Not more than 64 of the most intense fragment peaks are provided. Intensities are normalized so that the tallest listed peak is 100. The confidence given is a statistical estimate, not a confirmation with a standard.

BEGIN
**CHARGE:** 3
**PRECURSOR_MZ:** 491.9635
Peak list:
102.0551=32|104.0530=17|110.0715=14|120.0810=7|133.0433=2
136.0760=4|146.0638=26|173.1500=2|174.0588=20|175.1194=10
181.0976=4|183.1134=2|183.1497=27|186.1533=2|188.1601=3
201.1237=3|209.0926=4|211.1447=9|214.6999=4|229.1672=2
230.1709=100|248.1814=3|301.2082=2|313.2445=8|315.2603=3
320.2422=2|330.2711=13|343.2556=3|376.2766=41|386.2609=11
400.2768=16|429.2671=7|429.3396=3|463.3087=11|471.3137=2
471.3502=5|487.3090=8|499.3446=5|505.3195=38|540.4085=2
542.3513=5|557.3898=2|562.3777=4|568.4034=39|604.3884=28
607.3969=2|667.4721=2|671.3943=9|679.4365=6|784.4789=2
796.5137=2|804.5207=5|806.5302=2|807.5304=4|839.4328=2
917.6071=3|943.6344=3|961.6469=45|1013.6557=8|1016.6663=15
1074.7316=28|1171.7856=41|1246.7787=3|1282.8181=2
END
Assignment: (ac)-MEPLK(tmt)VEK(tmt)
Confidence: 99%
Mods: acetylation on the N-terminus, a TMT 6/10/11-plex tag on K5 and a TMT 6/10/11-plex tag on K8
Molecular formula: C61[13C]8H118N12[15N]2O18S
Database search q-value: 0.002
Observed mass: 1472.869 Da
Assignments:
102.0551 → imm. E
104.0530 → imm. M
146.0638 → a1
174.0588 → b1
183.1497 → int PL-CO
211.1447 → int PL
230.1709 → intact tag
376.2766 → y1
471.3502 → int LK(tmt)
487.3090 → y2-H2O
505.3195 → y2
568.4034 → int PLK(tmt)
604.3884 → y3
667.4721 → int PLK(tmt)V
796.5137 → int PLK(tmt)VE
943.6344 → y4-H2O
961.6469 → y4
1074.7316 → y5
1171.7856 → y6
1282.8181 → y7-H2O

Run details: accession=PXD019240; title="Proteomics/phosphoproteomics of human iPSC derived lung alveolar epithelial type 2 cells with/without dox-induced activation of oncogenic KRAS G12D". The biological material was derived from Homo sapiens. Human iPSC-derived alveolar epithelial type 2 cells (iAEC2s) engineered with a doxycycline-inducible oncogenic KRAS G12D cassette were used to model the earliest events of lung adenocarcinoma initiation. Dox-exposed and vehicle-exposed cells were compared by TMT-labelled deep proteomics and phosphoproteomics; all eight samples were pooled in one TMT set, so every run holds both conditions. Sample conditions: strain: iPSC line with NKX2-1 GFP and SFTPC tdTomato reporters; material: iPSC-derived alveolar epithelial type 2 cells; genotype: doxycycline-inducible KRAS G12D in AAVS1; extract: whole proteome; tmt mix: doxycycline vs vehicle. Cleaved with trypsin. MS/MS acquired on Q Exactive HF-X. Peaks come from MaxQuant's processed lists, in which most multiply charged fragments are given as 1+.